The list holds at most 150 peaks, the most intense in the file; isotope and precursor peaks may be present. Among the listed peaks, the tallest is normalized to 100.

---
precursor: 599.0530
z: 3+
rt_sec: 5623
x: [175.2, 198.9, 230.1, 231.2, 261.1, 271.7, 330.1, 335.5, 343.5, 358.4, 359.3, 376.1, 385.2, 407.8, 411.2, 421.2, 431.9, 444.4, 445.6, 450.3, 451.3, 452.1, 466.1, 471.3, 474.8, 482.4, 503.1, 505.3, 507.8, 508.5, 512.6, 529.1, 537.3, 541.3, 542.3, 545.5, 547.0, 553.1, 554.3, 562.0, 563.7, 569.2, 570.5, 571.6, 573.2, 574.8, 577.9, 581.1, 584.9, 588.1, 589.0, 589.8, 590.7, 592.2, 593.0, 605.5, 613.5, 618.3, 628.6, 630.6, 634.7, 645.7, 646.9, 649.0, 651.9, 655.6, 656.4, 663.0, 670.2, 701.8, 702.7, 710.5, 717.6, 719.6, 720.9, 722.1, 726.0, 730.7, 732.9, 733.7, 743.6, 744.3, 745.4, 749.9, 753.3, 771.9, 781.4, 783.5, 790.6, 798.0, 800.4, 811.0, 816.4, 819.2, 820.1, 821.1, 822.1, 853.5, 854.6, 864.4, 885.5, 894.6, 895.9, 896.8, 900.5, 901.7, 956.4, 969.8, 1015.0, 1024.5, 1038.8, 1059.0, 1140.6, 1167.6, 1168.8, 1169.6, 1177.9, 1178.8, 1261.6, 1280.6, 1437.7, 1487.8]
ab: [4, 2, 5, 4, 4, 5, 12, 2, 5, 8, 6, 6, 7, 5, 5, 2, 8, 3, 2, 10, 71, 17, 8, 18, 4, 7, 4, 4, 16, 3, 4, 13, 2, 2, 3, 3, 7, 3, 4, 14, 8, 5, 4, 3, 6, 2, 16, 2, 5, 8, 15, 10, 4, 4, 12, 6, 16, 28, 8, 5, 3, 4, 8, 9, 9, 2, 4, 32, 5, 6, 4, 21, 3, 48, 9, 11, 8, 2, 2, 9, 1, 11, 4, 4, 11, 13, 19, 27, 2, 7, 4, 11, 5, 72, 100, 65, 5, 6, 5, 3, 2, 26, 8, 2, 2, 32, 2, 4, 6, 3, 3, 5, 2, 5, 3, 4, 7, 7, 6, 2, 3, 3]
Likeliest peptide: (tmt)-QLFYLPAK(tmt)K(tmt)
Reliability: 0.99
Other candidates: n/a
Theoretical neutral mass: 1794.1376 Da | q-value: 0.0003 | Organism: Homo sapiens | Order taken from the database: P6-A7
What each peak is: 733.7 y2+, 901.7 y4+, 451.3 y4++, 507.8 y5++, 1177.9 y6+, 663.0 y7++, 719.6 y8++, 471.3 b2+, 618.3 b3+, 781.4 b4+, 894.6 b5+, 710.5 b8++, 358.4 b1+ or y1-H2O+

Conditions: The sample was obtained from Homo sapiens. Recorded for this sample: fraction: 17. Cleavage enzyme: trypsin. How were the spectra acquired? On Orbitrap Fusion Lumos, using CID. Fragment m/z values are accurate only to about 0.5.